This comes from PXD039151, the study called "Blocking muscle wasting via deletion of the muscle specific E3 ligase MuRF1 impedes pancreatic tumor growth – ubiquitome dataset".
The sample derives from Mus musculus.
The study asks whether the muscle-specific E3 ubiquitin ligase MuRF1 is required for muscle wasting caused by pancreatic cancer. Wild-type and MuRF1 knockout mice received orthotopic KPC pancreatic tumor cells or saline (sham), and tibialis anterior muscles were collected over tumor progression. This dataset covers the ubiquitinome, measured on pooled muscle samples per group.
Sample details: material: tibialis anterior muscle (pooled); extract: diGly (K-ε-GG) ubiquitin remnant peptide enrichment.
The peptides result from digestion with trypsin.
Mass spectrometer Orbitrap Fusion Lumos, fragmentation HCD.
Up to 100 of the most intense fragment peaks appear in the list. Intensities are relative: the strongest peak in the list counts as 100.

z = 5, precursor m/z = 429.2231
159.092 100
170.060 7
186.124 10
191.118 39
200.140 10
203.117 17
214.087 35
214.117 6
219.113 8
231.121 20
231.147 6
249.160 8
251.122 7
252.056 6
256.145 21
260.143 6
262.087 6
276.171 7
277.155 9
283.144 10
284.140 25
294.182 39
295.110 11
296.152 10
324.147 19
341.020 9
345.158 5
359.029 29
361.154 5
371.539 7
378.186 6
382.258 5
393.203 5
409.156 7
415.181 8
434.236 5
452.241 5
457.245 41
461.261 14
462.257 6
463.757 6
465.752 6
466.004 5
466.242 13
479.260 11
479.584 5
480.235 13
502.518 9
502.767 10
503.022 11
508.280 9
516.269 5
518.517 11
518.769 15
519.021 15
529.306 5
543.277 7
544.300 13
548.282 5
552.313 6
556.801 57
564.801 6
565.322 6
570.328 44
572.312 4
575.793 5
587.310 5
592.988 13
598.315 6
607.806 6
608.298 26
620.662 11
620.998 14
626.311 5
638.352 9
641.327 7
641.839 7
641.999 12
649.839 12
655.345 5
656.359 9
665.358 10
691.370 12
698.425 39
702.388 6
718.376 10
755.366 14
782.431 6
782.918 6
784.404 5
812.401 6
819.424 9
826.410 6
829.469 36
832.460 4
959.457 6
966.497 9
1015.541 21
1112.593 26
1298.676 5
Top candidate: AFM[Oxidation]NVKHWPWMKLYFK
P(correct): 0.99
Theoretical neutral mass: 2141.0743 Da
Precursor error: +2.2 ppm
Matched intensity: 57%
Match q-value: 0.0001
Neutral mass: 2141.079 Da
Order not fixed by the main ion series: A1-F2, N4-V5, F15-K16
Fragment annotation:
294.18: y2
457.25: y3
570.33: y4
698.43: y5
829.47: y6
277.16: y6(3+)
1015.54: y7
508.28: y7(2+)
1112.59: y8
556.80: y8(2+)
371.54: y8(3+)
1298.68: y9
649.84: y9(2+)
718.38: y10(2+)
782.43: y11(2+)
592.99: y13(3+)
642.00: y14(3+)
219.11: b2
276.17: y2-H2O
548.28: y8-NH3(2+)
641.33: y9-NH3(2+)
826.41: b7-H2O
966.50: b8-CH4SO
191.12: a2
186.12: int NV-CO
214.12: int NV
256.15: int WP-CO
260.14: int MK
262.09: int M[Oxidation]N
284.14: int WP
295.11: int FM[Oxidation]
296.15: int HW-CO
324.15: int HW
361.15: int M[Oxidation]NV
409.16: int FM[Oxidation]N
415.18: int PWM
452.24: int KHW
543.28: int PWMK
656.36: int PWMKL
819.42: int PWMKLY
159.09: imm(W)